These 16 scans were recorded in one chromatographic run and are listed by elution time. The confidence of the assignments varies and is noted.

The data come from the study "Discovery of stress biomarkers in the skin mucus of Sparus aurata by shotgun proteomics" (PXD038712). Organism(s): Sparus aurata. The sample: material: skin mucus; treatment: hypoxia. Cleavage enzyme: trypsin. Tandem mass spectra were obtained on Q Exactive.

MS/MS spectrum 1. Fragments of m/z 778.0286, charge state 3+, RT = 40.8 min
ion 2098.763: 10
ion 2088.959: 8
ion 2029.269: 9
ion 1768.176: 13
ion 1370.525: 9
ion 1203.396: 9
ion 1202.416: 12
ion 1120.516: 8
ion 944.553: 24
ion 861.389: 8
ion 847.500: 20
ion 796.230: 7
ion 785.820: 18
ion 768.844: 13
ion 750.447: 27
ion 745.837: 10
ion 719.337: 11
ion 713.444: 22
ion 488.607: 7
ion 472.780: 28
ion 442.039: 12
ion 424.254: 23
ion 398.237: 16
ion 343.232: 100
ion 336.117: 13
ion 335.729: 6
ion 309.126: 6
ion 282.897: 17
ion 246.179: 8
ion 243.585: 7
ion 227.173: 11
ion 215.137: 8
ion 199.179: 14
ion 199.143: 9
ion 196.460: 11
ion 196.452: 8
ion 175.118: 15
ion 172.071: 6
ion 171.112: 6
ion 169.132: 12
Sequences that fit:
1. SNSQSDSHDDEVSPPPPNPVVK - 0.60
Peak identities:
472.780 → y9 2+
750.447 → y7
944.553 → y9
424.254 → y8 2+
847.500 → y8
1202.416 → b11
246.179 → y2

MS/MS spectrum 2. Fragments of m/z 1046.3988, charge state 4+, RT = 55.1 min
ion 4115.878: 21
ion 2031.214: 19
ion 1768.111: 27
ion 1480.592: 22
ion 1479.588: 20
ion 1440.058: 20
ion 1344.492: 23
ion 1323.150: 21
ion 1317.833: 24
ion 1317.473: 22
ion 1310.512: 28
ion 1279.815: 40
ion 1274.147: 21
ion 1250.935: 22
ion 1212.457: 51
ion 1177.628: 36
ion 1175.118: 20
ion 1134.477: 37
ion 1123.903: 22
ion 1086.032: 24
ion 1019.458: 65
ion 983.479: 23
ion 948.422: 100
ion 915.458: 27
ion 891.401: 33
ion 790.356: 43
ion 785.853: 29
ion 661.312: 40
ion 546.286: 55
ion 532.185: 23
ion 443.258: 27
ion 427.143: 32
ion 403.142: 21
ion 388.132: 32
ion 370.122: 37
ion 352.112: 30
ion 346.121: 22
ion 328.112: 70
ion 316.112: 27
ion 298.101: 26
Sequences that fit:
1. DTEGEEEEEEEEEAEEKGEHDEDTDEDAGTEDNGEVK - 0.90
Molecular formula: C162H240N42O88; Explained intensity: 56%; Protein match: Calreticulin (LOC115592024, A0A671Y4D4); Protein positions: 380-416; Species: Sparus aurata
Peak identities:
948.422 → y9
328.112 → b3-H2O
1019.458 → y10
546.286 → y5
790.356 → y7
661.312 → y6
1279.815 → y34 3+
370.122 → internal EEE-H2O
1134.477 → y11
891.401 → y8
388.132 → internal EEE
316.112 → internal EGE
298.101 → internal EGE-H2O
532.185 → b5
346.121 → b3
1480.592 → y14 M+1
403.142 → b4
1479.588 → y14

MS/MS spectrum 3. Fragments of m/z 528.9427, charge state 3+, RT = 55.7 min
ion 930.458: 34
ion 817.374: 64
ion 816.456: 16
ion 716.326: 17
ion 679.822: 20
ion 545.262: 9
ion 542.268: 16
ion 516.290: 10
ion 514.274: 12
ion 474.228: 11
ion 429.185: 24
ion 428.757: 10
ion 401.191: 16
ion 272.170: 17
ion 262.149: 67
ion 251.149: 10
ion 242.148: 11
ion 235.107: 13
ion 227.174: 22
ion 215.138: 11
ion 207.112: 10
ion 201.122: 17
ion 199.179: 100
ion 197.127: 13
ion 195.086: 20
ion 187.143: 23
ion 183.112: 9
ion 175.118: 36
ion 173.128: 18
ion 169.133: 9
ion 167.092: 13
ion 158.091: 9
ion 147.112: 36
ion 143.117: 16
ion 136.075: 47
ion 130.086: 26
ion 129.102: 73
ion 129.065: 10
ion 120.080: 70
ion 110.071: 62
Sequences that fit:
1. LIAYGHITGNAPDSR - 0.99
Molecular formula: C69H109N21O22; Explained intensity: 62%; Protein match: ARF guanine nucleotide exchange factor 2 (ARFGEF2, A0A671WX18); Protein positions: 111-125; Species: Sparus aurata
Peak identities:
199.179 → a2
262.149 → y2
817.374 → y8
110.071 → immonium H
136.075 → immonium Y
175.118 → y1
930.458 → y9
429.185 → internal AYGH
187.143 → internal IT-CO
227.174 → b2
195.086 → internal GH
679.822 → y13 2+
716.326 → y7
197.127 → internal IT-H2O
235.107 → internal AY
167.092 → internal GH-CO
474.228 → y4
215.138 → internal IT
251.149 → internal HI
207.112 → internal AY-CO
158.091 → y1-NH3
545.262 → y5

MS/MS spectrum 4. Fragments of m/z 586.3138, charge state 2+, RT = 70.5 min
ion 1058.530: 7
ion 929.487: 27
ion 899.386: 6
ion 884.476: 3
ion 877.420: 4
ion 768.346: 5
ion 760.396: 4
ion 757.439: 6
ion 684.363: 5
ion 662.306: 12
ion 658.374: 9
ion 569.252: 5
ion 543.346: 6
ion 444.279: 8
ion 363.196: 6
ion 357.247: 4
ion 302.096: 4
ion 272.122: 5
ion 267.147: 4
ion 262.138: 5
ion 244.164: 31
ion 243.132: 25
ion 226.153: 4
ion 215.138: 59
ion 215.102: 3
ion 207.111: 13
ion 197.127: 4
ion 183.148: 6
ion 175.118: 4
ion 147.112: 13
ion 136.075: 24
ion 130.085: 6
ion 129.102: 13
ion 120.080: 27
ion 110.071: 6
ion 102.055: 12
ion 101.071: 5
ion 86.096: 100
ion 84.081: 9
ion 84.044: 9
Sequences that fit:
1. LEGDVDVSLPK - 0.95
Molecular formula: C51H86N12O19; Explained intensity: 71%; Protein match: AHNAK nucleoprotein (AHNAK, A0A671VWS5); Species: Sparus aurata
Peak identities:
86.096 → immonium L/I
215.138 → a2
244.164 → y2
929.487 → y9
243.132 → b2
129.102 → y1-H2O
147.112 → y1
102.055 → immonium E
84.081 → immonium K-NH3
84.044 → immonium E-H2O
658.374 → y6
444.279 → y4
1058.530 → y10
543.346 → y5
757.439 → y7
130.085 → y1-NH3
272.122 → internal GDV
357.247 → y3
226.153 → y2-H2O
302.096 → internal EGD
215.102 → internal DV

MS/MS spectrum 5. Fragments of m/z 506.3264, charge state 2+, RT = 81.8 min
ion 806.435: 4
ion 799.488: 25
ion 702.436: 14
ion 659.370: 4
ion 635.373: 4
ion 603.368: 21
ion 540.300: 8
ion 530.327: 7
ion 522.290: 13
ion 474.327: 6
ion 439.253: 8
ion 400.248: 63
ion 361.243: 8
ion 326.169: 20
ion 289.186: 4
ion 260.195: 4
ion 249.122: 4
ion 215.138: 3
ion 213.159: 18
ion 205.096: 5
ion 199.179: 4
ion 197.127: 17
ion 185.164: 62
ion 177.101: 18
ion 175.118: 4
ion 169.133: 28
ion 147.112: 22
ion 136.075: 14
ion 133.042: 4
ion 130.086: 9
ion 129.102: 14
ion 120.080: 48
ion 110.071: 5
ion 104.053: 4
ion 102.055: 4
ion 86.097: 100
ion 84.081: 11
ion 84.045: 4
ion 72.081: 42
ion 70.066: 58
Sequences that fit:
1. IVPVEITIK - 0.99
Molecular formula: C48H86N10O13; Explained intensity: 79%; Protein match: UMP-CMP kinase (CMPK1, A0A671WXY1); Protein positions: 85-93; Species: Sparus aurata
Peak identities:
86.097 → immonium L/I
400.248 → y7 2+
185.164 → a2
70.066 → immonium P
72.081 → immonium V
169.133 → internal VP-CO
799.488 → y7
147.112 → y1
603.368 → y5
326.169 → internal PVE
213.159 → b2
197.127 → internal VP
129.102 → y1-H2O
702.436 → y6
84.081 → immonium K-NH3
130.086 → y1-NH3
439.253 → internal PVEI
361.243 → y3
540.300 → internal PVEIT
474.327 → y4
84.045 → immonium E-H2O
260.195 → y2
102.055 → immonium E
215.138 → internal IT
Looks chimeric with: GFFEGAIAAK, 2+, precursor 505.77. Ions: b2 205.096, y3 289.186, y6 530.327, y7 659.370, y8 806.435

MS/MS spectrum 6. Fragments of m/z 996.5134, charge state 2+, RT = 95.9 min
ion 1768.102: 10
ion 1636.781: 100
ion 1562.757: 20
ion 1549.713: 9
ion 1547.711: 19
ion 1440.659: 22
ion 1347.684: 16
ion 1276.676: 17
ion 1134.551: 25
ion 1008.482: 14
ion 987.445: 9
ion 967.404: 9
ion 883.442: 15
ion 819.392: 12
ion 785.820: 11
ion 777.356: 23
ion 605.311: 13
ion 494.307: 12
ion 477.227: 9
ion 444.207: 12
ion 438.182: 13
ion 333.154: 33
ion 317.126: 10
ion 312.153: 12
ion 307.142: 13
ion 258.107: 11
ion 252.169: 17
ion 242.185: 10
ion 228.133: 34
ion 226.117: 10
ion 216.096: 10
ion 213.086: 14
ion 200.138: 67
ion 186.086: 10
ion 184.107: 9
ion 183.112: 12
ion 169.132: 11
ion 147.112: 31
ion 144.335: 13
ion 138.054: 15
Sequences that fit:
1. NLKPVGSMQFLGDEETVK - 0.90
Molecular formula: C87H142N22O29S; Explained intensity: 40%; Protein match: Phosphoglycerate mutase (pgam1b, A0A671TEY4); Protein positions: 223-240; Species: Sparus aurata
Peak identities:
1636.781 → y15
200.138 → a2
228.133 → b2
147.112 → y1
777.356 → y7
1440.659 → y13
605.311 → y5
Looks chimeric with: NAFVSQNVSSLQELGGSEK, 2+, precursor 997.50. Ions: b2 186.086, b3 333.154, y5 477.227, y11 1134.551, y15 1562.757

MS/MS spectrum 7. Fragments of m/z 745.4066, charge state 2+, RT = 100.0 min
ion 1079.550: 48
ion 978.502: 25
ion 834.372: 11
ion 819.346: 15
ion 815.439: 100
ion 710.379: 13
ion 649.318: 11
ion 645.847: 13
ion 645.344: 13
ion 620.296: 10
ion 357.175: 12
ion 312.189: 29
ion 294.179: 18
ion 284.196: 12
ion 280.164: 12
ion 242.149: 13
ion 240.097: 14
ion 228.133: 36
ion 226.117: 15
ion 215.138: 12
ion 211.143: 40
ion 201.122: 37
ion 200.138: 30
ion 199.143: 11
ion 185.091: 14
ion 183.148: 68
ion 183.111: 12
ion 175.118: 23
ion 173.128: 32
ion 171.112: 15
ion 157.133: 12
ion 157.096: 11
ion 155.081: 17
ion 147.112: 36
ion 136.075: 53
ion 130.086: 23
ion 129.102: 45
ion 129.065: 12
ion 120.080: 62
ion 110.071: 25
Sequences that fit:
1. LSPITYPQGLAMAK - 0.90
Molecular formula: C68H112N16O19S; Explained intensity: 54%; Protein match: small monomeric GTPase (RAC1, A0A671XWJ7); Protein positions: 139-152; Species: Sparus aurata
Peak identities:
815.439 → y8
136.075 → immonium Y
1079.550 → y10
129.102 → y1-H2O
201.122 → b2
147.112 → y1
173.128 → a2
200.138 → y2-H2O
312.189 → internal PIT
978.502 → y9
130.086 → y1-NH3
294.179 → internal PIT-H2O
645.847 → y12 2+ M+1
645.344 → y12 2+
242.149 → internal GLA
183.111 → b2-H2O
280.164 → b3-H2O

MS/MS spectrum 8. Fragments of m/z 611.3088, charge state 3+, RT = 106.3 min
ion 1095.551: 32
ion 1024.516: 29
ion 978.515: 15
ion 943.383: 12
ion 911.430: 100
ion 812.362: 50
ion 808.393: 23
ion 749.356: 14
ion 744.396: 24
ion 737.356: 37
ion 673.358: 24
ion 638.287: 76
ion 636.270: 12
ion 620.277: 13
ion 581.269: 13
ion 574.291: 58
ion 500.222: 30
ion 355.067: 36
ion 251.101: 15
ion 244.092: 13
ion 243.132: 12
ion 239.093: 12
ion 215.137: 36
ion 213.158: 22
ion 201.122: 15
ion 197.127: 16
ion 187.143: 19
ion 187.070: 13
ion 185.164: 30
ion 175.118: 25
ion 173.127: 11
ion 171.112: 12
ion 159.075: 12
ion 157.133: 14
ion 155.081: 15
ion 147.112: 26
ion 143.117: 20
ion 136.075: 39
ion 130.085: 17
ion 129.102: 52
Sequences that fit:
1. SAGFHPSGAVLAVGTM(ox)TGR - 0.99
Molecular formula: C78H126N24O25S; Explained intensity: 60%; Protein match: EMAP like 2 (EML2, A0A671WED7); Protein positions: 573-591; Species: Sparus aurata
Peak identities:
911.430 → b10
638.287 → y6
574.291 → y6-CH4SO
812.362 → b9
737.356 → y7
1095.551 → b12
185.164 → internal VL-CO
500.222 → b5
1024.516 → b11
175.118 → y1
744.396 → y8-CH4SO
673.358 → y7-CH4SO
808.393 → y8
213.158 → internal VL
143.117 → internal AV-CO
581.269 → y5
620.277 → y6-H2O
171.112 → internal AV
159.075 → b2

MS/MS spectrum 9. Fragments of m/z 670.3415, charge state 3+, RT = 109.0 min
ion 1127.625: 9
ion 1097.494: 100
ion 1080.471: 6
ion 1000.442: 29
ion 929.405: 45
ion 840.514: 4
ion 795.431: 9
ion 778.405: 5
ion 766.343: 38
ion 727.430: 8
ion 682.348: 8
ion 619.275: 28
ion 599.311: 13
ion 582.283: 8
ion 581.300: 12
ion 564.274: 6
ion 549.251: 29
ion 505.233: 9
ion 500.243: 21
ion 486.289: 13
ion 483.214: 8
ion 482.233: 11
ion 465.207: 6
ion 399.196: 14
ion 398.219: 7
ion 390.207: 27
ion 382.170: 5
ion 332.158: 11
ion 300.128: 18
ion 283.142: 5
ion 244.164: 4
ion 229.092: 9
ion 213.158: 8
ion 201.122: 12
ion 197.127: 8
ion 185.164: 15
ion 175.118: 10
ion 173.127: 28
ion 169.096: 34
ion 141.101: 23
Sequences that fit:
1. TVNNAVITVPAYFNDSQR - 0.99
Molecular formula: C88H137N25O29; Explained intensity: 89%; Protein match: Heat shock protein 8 (HSPA8, A0A671U983); Protein positions: 138-155; Species: Sparus aurata
Peak identities:
1097.494 → y9
929.405 → y7
766.343 → y6
169.096 → internal PA
549.251 → y9 2+
1000.442 → y8
173.127 → a2
619.275 → y5
390.207 → y3
141.101 → internal PA-CO
500.243 → b5
300.128 → internal NNA
185.164 → internal VI-CO
399.196 → internal VNNA
599.311 → b6
581.300 → b6-H2O
201.122 → b2
482.233 → b5-H2O
332.158 → internal PAY
175.118 → y1
505.233 → y4
229.092 → internal NN
795.431 → b8-H2O
213.158 → internal VI
197.127 → internal VP
483.214 → b5-NH3
582.283 → b6-NH3
1080.471 → y9-NH3
465.207 → y7 2+

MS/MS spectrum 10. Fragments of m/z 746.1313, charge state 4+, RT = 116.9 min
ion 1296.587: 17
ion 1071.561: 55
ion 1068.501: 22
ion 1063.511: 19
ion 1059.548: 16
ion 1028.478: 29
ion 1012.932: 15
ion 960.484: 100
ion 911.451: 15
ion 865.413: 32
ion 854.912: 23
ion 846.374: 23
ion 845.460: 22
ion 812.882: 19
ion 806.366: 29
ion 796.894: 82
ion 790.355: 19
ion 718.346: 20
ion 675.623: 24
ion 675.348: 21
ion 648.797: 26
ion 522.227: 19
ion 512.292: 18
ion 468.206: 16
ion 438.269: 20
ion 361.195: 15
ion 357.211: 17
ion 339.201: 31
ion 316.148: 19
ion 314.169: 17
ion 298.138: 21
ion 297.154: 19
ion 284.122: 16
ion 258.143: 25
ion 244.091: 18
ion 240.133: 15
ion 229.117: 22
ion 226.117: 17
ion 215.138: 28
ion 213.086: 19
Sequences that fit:
1. RVQQYAVDVTLDPDTAHPNLILSDDGK via the M+1 peak - 0.90
Molecular formula: C129H206N36O45; Explained intensity: 41%
Peak identities:
960.484 → b8
796.894 → y15 2+
1071.561 → y10
845.460 → b7
675.348 → b5
298.138 → internal DVT-H2O
438.269 → internal PNLI
316.148 → internal DVT
522.227 → internal PDTAH
512.292 → b4
314.169 → internal VDV
1059.548 → b9

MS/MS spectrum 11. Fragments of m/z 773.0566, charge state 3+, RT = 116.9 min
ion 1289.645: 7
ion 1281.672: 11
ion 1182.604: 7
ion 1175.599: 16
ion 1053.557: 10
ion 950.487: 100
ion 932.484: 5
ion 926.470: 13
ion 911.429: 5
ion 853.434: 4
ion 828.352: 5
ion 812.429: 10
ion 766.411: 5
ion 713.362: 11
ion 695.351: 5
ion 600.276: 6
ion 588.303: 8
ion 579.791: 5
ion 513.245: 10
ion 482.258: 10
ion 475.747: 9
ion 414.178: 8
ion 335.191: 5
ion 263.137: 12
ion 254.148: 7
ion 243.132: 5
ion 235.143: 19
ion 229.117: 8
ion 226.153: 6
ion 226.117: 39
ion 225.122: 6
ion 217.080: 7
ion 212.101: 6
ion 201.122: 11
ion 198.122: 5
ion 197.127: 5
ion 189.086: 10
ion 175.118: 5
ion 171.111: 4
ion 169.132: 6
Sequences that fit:
1. SEPGVC(cam)VSLVNPQPSNGLFSTK - 0.90
Molecular formula: C100H161N27O34S; Explained intensity: 67%; Protein match: Leucine--tRNA ligase, cytoplasmic (LARS1, A0A671UWT6); Protein positions: 1073-1094; Species: Sparus aurata
Peak identities:
950.487 → y9
226.117 → internal PQ
1175.599 → y11
201.122 → internal SL
189.086 → a2
513.245 → internal PGVC(cam)V
482.258 → y4
475.747 → y9 2+
414.178 → internal PGVC(cam)
588.303 → y11 2+
217.080 → b2
254.148 → internal PGV
1289.645 → y12
600.276 → internal PGVC(cam)VS
212.101 → internal NP
335.191 → y3
766.411 → y7
932.484 → y9-H2O
911.429 → b9-H2O
579.791 → y11-NH3 2+
198.122 → internal PQ-CO
853.434 → y8
171.111 → internal GL

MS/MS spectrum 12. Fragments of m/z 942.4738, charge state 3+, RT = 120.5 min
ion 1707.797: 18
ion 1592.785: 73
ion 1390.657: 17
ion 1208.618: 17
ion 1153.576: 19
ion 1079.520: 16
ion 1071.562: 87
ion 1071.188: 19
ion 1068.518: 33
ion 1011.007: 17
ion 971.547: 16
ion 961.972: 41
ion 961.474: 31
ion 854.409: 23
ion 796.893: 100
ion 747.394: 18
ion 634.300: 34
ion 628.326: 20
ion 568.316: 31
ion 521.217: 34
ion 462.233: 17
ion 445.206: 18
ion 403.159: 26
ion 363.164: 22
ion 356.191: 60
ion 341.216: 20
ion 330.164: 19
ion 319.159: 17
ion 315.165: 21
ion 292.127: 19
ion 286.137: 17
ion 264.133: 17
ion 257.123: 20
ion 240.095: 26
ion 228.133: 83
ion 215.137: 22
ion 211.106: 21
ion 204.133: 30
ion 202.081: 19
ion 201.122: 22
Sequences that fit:
1. VQQYAVDVTLDPDTAHPNLILSDDGK via the M+1 peak - 0.90
Molecular formula: C123H194N32O44; Explained intensity: 79%
Peak identities:
796.893 → y15 2+
1071.562 → y10
228.133 → b2
1592.785 → y15
356.191 → b3
961.972 → y18 2+ M+1
521.217 → y5
634.300 → y6
1068.518 → y20 2+
961.474 → y18 2+
204.133 → y2
854.409 → y16 2+
363.164 → internal QYA
201.122 → internal VT
215.137 → internal TL
211.106 → b2-NH3
341.216 → internal NLI
257.123 → internal QQ
292.127 → internal QY
1153.576 → y22 2+
330.164 → internal TLD
1707.797 → y16
462.233 → internal QYAV
1011.007 → y19 2+
319.159 → y3
1208.618 → y11
264.133 → internal QY-CO
286.137 → internal AVD

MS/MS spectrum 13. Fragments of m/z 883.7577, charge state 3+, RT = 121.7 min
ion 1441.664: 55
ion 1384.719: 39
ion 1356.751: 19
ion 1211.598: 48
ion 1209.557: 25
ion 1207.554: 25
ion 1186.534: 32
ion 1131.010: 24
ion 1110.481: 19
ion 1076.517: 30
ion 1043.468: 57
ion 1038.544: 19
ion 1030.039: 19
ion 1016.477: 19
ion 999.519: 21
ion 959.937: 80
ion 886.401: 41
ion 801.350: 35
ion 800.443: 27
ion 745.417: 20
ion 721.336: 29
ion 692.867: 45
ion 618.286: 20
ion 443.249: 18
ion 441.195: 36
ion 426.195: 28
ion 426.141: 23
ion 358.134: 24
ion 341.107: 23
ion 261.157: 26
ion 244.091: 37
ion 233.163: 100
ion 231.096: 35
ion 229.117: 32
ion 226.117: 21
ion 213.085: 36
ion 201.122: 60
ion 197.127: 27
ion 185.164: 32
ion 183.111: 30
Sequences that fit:
1. FIQDNIFGIC(cam)PHMTDDNKDQLK - 0.90
Molecular formula: C115H177N31O37S2; Explained intensity: 42%; Protein match: Protein disulfide-isomerase (PDIA3, A0A671XUZ4); Protein positions: 228-249; Species: Sparus aurata
Peak identities:
233.163 → a2
959.937 → y16 2+
1441.664 → y12
886.401 → y15 2+
244.091 → internal QD
801.350 → y13 2+
1076.517 → y9
721.336 → y12 2+
261.157 → b2
1207.554 → y10
1131.010 → y19 2+
358.134 → internal QDN
745.417 → y6
618.286 → b5
1016.477 → y17 2+

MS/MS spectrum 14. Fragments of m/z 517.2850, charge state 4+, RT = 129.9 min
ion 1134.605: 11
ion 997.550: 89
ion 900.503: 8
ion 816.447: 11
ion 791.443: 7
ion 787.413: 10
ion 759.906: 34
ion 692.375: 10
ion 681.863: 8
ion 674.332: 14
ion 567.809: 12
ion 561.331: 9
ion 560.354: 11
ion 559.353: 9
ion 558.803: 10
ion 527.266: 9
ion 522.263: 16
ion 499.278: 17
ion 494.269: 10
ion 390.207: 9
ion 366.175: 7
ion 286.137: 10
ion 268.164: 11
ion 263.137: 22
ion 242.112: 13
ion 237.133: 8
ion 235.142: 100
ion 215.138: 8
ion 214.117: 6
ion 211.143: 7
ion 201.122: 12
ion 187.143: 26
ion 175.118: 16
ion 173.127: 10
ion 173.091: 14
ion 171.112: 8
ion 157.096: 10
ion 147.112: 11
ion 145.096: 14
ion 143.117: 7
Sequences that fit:
1. YVATLGVEVHPLIFHTNR - 0.99
Molecular formula: C96H148N26O25; Explained intensity: 79%; Protein match: GTP-binding nuclear protein Ran (RAN, A0A671V8D0); Protein positions: 39-56; Species: Sparus aurata
Peak identities:
235.142 → a2
997.550 → y8
759.906 → y13 2+
187.143 → internal TL-CO
263.137 → b2
499.278 → y8 2+
175.118 → y1
674.332 → y5
173.091 → internal AT
145.096 → internal AT-CO
567.809 → y9 2+
816.447 → y14 2+
1134.605 → y9
558.803 → y9-H2O 2+
157.096 → internal GV
286.137 → internal GVE
787.413 → y6
390.207 → y3
527.266 → y4
237.133 → internal VH
171.112 → internal VA
681.863 → y11 2+
215.138 → internal TL
900.503 → y7
211.143 → internal PL
366.175 → internal EVH
143.117 → internal VA-CO

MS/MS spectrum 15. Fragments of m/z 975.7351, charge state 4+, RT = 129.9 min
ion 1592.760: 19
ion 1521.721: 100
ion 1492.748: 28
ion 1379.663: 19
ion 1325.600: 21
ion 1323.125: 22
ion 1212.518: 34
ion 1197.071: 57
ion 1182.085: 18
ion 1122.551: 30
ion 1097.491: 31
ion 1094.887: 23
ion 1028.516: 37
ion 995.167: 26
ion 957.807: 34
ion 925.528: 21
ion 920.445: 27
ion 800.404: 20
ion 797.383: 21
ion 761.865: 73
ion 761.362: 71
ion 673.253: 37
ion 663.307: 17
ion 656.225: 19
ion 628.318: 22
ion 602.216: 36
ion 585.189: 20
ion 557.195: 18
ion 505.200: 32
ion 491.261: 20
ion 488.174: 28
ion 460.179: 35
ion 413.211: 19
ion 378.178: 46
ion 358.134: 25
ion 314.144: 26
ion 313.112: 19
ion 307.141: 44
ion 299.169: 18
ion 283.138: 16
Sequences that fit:
1. GADNFNAQVIILNHPGQINAGYAPVLDC(cam)HTAHIAC(cam)K - 0.90
Molecular formula: C170H263N51O51S2; Explained intensity: 68%; Protein match: Elongation factor 1-alpha (LOC115578802, A0A671YVJ2); Protein positions: 336-371; Species: Sparus aurata
Peak identities:
1521.721 → y13
761.865 → y13 2+ M+1
761.362 → y13 2+
1197.071 → y22 2+
378.178 → y3
307.141 → y2
673.253 → b7-NH3
602.216 → b6-NH3
1212.518 → y10
505.200 → b5
1097.491 → y9
488.174 → b5-NH3
995.167 → y27 3+
314.144 → internal NAQ
358.134 → b4
628.318 → y5
1325.600 → y11
800.404 → y7
491.261 → y4
413.211 → internal NAQV
1592.760 → y14
299.169 → internal AQV
663.307 → y11 2+
283.138 → internal PGQ

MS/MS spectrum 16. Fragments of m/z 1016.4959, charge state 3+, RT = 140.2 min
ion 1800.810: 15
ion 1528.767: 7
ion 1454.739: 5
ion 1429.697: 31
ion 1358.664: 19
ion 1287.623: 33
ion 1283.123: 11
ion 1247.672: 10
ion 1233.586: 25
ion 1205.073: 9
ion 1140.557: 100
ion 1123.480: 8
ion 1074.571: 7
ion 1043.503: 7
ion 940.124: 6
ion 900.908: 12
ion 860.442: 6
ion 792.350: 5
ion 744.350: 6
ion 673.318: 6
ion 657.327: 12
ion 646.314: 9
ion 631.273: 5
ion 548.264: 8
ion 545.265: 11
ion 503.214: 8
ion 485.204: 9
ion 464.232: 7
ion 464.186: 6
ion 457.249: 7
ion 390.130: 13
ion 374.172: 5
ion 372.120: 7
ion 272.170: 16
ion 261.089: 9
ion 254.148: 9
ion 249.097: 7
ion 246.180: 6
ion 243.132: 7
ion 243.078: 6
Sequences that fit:
1. KIGYNPASVAFVPISGWHGDNMLETSEK - 0.60
Peak identities:
1800.810 → y16
900.908 → y16 2+
1247.672 → b12
1123.480 → y10
464.232 → y4